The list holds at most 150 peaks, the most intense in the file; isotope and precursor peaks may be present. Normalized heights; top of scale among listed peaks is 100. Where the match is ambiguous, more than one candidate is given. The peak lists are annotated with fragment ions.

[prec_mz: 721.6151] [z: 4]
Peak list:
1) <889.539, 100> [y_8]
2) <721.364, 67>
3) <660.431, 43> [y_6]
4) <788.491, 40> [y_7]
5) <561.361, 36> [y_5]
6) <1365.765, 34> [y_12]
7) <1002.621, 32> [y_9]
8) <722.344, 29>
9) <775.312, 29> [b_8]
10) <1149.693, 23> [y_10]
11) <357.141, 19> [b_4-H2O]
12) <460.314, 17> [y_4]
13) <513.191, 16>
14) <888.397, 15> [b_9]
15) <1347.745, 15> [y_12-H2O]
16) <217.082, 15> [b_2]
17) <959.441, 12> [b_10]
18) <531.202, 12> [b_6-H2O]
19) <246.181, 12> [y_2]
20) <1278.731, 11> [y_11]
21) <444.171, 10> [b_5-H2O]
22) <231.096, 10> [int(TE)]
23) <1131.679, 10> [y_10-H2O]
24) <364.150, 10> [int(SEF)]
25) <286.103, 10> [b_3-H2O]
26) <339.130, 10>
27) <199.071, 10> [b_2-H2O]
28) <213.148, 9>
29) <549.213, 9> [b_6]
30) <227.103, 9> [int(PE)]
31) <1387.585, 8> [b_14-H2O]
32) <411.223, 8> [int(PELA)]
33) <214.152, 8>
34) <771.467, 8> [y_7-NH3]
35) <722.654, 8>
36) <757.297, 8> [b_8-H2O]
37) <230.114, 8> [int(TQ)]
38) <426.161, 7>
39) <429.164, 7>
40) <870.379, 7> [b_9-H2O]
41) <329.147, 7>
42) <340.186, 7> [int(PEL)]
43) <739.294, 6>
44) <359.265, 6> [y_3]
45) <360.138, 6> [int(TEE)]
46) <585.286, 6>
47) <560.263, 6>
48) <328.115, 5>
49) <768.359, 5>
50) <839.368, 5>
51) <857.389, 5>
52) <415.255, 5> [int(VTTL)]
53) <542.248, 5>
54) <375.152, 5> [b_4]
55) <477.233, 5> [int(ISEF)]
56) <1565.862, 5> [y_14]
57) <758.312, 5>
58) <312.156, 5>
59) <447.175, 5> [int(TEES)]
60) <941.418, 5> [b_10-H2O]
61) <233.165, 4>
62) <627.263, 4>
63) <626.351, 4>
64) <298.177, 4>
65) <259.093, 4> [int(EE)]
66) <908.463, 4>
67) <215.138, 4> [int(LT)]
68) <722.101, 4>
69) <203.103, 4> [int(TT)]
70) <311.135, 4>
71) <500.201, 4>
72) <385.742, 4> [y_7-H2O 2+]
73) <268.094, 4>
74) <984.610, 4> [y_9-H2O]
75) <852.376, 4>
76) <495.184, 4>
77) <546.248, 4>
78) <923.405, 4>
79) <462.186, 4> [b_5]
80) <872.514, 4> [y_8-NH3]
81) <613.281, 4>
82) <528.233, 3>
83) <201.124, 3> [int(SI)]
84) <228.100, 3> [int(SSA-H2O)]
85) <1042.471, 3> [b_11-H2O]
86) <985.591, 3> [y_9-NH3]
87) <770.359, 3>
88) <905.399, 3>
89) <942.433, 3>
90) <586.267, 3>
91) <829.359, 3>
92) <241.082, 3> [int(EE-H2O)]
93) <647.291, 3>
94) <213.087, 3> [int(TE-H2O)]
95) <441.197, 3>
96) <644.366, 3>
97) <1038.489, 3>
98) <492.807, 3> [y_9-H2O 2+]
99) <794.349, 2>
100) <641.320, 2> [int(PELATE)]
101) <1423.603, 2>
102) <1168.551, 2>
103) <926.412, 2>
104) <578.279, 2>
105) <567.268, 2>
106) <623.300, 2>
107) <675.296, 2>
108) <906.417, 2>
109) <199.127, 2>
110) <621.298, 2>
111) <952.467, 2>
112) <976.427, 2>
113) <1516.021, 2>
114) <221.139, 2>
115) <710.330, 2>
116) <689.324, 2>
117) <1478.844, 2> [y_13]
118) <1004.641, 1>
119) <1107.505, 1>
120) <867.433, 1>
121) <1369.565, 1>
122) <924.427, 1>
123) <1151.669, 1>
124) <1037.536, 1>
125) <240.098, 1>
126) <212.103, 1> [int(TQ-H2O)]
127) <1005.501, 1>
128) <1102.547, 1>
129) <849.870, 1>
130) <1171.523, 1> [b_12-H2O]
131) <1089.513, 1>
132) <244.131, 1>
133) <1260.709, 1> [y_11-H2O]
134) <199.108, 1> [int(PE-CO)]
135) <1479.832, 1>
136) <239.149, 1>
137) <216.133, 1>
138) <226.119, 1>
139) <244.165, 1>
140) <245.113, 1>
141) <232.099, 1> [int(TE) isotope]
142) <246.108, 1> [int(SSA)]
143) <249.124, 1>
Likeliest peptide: ESSASSPELATEESISEFLTQVTTLVK
ID confidence: 99%
Mods: none
Elemental formula: C124H203N29O49
Backbone bonds with an ion: 20 of 26
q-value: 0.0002

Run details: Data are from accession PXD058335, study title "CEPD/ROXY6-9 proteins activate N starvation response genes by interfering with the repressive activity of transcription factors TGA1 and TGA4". This sample is of Arabidopsis thaliana origin. Sample conditions: strain: Col-0; material: root; treatment: biotin 150 µM, 1 h; extract: streptavidin pull-down of biotinylated proteins. The protein sample was treated with trypsin for digestion. The peptides were measured on Q Exactive HF. Processing: isotope clusters collapsed and converted to charge 1; other peaks left as measured.